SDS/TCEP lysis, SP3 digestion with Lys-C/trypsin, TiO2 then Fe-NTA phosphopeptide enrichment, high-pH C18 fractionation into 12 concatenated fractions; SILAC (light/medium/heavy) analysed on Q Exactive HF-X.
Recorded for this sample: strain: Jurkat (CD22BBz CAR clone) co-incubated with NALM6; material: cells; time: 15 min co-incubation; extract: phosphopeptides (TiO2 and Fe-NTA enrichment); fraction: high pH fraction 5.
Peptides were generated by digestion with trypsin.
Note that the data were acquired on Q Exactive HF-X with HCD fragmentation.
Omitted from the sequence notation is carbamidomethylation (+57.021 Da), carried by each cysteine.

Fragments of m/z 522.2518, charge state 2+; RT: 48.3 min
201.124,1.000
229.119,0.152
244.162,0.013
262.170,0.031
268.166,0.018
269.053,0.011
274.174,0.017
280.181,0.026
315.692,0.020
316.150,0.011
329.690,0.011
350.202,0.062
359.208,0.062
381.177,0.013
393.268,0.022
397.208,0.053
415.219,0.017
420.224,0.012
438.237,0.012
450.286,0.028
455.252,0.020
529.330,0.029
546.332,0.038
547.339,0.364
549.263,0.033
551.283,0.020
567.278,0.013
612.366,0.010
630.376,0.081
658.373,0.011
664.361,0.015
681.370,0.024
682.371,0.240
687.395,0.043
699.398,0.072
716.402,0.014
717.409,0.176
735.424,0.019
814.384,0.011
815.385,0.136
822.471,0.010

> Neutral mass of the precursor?
Subtract 1.00728 from the m/z and multiply the result by 2: 1042.489 Da.

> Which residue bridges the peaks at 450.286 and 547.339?
A difference of 97.053 is observed; it matches proline (P), residue mass 97.053.

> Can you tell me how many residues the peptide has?
9 residues in total.

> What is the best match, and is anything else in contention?
DLST(ph)PGLEK(+4)
Assignment confidence: 99%
Alternative assignments: none

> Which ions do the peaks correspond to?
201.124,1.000 [a2]
229.119,0.152 [b2]
244.162,0.013 [?]
262.170,0.031 [y2-H2O]
268.166,0.018 [internal PGL]
269.053,0.011 [internal ST(ph)]
274.174,0.017 [y5^2]
280.181,0.026 [y2]
315.692,0.020 [y6-H3PO4^2]
316.150,0.011 [b3]
329.690,0.011 [?]
350.202,0.062 [?]
359.208,0.062 [y7-H3PO4^2]
381.177,0.013 [?]
393.268,0.022 [y3]
397.208,0.053 [internal PGLE]
415.219,0.017 [?]
420.224,0.012 [?]
438.237,0.012 [?]
450.286,0.028 [y4]
455.252,0.020 [?]
529.330,0.029 [y5-H2O]
546.332,0.038 [?]
547.339,0.364 [y5]
549.263,0.033 [?]
551.283,0.020 [?]
567.278,0.013 [?]
612.366,0.010 [?]
630.376,0.081 [y6-H3PO4]
658.373,0.011 [?]
664.361,0.015 [?]
681.370,0.024 [?]
682.371,0.240 [?]
687.395,0.043 [?]
699.398,0.072 [?]
716.402,0.014 [?]
717.409,0.176 [y7-H3PO4]
735.424,0.019 [?]
814.384,0.011 [?]
815.385,0.136 [y7]
822.471,0.010 [?]

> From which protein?
Microtubule-associated protein 1B (MAP1B, P46821), residues 1850 to 1858.

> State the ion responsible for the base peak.
For m/z 201.124, the assignment is a2: the first 2 residues (DL), charge 1+, minus CO.

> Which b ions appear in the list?
b2 and b3.